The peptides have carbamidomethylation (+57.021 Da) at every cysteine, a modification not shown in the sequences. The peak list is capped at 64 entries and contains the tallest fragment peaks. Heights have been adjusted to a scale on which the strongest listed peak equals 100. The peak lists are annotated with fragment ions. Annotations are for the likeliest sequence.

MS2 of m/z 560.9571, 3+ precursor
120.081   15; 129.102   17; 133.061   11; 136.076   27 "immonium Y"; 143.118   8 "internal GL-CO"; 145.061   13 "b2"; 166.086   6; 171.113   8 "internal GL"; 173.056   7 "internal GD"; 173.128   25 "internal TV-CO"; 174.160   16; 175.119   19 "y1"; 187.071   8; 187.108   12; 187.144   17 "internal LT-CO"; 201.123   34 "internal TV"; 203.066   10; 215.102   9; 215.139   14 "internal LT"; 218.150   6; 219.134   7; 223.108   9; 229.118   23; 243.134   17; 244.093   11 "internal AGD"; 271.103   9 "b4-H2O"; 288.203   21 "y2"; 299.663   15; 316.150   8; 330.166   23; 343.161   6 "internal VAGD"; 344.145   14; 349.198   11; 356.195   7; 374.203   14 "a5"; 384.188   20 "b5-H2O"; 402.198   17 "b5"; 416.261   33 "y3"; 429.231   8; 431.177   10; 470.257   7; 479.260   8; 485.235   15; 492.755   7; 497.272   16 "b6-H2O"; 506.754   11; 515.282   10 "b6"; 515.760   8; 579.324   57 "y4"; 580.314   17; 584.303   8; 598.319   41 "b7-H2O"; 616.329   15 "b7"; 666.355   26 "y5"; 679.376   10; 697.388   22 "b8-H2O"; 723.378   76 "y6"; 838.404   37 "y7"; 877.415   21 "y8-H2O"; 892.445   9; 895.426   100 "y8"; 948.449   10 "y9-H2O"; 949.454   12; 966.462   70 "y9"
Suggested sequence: SGSGLLTVAGDGSYQLR
P(correct): 0.99
PTMs: none
Molecular formula: C71H117N21O26
Theoretical neutral mass: 1679.8479 Da
Precursor error: +1.0 ppm
Intensity explained: 68%
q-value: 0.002
Observed mass: 1679.849 Da
Residues whose order the peaks leave open: S1-G2, S3-L5

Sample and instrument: Peptides were generated by digestion with trypsin. The data come from Q Exactive.